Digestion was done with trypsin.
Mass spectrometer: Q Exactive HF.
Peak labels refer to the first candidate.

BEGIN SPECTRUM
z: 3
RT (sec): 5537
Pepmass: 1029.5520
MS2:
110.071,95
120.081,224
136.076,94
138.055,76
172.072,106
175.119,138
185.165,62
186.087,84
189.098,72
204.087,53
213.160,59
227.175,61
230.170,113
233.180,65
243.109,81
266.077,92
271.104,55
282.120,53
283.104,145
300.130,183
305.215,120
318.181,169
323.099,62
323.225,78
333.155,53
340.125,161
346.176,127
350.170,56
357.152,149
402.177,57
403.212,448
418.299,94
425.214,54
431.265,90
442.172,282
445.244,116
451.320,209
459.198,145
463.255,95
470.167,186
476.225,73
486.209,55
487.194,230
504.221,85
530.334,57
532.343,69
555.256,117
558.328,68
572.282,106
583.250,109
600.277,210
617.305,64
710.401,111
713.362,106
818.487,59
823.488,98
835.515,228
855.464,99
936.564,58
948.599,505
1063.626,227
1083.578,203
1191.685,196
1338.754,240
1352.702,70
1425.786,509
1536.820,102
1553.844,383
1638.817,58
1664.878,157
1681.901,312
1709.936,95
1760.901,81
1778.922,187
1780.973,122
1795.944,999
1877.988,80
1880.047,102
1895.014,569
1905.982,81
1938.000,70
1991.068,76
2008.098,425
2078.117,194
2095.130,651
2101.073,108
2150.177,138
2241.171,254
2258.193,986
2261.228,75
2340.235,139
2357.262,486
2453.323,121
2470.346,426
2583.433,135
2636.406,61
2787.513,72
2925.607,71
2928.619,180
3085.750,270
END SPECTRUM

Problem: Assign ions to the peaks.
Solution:
- y1 +R, 175.119
- y3 +PM, 403.212
- y4 +K(tmtpro), 835.515
- y5 +I, 948.599
- y6 +D, 1063.626
- y7 +Q, 1191.685
- y8 +F, 1338.754
- y9 +S, 1425.786
- y10 +Q, 1553.844
- y11 +Q, 1681.901
- y12 +N, 1795.944
- y13 +V, 1895.014
- y14 +L, 2008.098
- y15 +S, 2095.130
- y16 +Y, 2258.193
- y17 +V, 2357.262
- y18 +L, 2470.346
- y19 +I, 2583.433
- y21 +GF, 2787.513
- b2 +NG, 172.072
- b3 +Q, 300.130
- b4 +G, 357.152
- b5 +F, 504.221
- b6 +I, 617.305
- y4-17, 818.487
- y10-17, 1536.820
- y11-17, 1664.878
- y12-17, 1778.922
- y14-17, 1991.068
- y15-17, 2078.117
- y16-17, 2241.171
- y17-17, 2340.235
- y18-17, 2453.323
- b3-18, 282.120
- b3-17, 283.104
- b4-17, 340.125
- b5-18, 486.209
- b5-17, 487.194
- b6-17, 600.277
- b7-17, 713.362
- a5, 476.225
- internal LV-28, 185.165
- internal GQ, 186.087
- internal LV, 213.160
- internal IL, 227.175
- internal NQ, 243.109
- internal GFI, 318.181
- internal QGF, 333.155
- internal VYS, 350.170
- internal GFIL, 431.265
- internal LVYS, 463.255
- F immonium, 120.081
- Y immonium, 136.076
- whole tag, 305.215

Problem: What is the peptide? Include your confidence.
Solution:
- NGQGFILVYSLVNQQSFQDIK(tmtpro)PMR - 0.99

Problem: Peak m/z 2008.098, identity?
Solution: The annotation at m/z 2008.098 is y14, which stands for the last 14 residues (LVNQQSFQDIKPMR), charge 1+.